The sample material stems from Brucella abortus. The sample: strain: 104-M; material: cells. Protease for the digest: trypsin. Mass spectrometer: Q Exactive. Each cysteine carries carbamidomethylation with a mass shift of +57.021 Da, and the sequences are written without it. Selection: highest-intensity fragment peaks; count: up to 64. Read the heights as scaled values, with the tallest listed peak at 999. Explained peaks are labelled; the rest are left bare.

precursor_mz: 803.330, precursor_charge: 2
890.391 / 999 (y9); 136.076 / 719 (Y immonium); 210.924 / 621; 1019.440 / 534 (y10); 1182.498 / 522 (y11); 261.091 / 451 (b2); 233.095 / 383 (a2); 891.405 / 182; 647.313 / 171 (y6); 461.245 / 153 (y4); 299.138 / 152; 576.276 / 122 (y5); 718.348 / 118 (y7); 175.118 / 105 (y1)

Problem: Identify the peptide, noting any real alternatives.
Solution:
* EMYYEGDAADTQGR, probability 99%

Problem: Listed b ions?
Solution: b2.

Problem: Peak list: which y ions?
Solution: y1, y4, y5, y6, y7, y9, y10 and y11.

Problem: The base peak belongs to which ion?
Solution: m/z 890.391 is assigned as y9, that is, the last 9 residues (GDAADTQGR), charge 1+.

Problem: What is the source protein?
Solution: Hypothetical membrane protein (BruAb1_0086, Q57FT1), residues 204 to 217.